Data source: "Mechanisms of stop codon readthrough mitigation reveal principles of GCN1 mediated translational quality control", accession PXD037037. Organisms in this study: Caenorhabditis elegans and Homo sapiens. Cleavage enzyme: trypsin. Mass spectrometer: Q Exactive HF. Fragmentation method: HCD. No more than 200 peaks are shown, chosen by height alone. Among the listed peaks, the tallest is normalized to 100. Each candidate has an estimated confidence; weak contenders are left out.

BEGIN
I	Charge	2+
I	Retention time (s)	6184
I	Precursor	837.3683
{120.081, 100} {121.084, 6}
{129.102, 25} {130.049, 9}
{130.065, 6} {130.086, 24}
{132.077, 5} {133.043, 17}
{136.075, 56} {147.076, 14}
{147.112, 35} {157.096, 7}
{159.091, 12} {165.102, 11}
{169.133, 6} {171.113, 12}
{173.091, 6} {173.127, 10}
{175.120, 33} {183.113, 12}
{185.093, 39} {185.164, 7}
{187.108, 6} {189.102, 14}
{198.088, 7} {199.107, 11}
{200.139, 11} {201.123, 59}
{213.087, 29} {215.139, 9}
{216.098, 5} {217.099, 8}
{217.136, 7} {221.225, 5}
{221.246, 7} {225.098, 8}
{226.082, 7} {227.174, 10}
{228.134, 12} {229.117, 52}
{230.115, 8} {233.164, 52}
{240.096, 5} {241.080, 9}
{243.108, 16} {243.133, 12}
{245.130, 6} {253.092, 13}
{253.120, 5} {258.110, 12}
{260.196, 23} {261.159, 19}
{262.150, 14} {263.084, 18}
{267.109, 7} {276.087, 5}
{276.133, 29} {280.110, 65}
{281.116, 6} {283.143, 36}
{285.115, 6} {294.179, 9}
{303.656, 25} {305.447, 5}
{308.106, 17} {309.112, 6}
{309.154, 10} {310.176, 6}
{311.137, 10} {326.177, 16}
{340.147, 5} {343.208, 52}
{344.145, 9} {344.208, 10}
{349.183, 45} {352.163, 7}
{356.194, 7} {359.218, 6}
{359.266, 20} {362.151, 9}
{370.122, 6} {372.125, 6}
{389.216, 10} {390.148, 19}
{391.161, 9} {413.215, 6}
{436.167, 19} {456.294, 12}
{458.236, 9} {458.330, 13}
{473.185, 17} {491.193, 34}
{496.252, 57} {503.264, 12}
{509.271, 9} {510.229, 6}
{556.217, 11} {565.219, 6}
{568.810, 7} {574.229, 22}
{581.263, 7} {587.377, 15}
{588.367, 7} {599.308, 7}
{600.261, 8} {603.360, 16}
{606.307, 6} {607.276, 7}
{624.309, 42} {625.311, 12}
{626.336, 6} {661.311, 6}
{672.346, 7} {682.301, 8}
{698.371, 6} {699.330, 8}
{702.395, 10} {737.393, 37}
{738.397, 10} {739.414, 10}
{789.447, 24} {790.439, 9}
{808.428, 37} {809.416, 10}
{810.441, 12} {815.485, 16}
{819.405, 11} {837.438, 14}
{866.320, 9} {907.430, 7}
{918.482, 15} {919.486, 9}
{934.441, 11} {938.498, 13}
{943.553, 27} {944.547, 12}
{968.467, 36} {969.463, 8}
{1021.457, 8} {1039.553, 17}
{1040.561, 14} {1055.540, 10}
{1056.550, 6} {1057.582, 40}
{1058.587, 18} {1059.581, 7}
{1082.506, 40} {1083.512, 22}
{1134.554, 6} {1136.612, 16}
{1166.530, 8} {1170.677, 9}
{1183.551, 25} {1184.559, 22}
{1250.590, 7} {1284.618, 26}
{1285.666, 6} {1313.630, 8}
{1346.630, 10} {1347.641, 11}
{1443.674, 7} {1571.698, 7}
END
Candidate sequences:
1. C(pyrocam)FVTTNC(cam)ALQFSSR	0.70
Observed mass: 1672.722 Da
Fragment annotation:
175.120 → y1
262.150 → y2
349.183 → y3
496.252 → y4
624.309 → y5
737.393 → y6
808.428 → y7
968.467 → y8
1082.506 → y9
1183.551 → y10
390.148 → b3
491.193 → b4
866.320 → b7
606.307 → y5-H2O
607.276 → y5-NH3
1166.530 → y10-NH3
473.185 → b4-H2O
574.229 → b5-H2O
263.084 → a2
362.151 → a3
389.216 → internal-LQF
120.081 → imm(F)
133.043 → imm(C(cam))
121.084 → imm(F) 13C
625.311 → y5 13C
738.397 → y6 13C
969.463 → y8 13C
1083.512 → y9 13C
1184.559 → y10 13C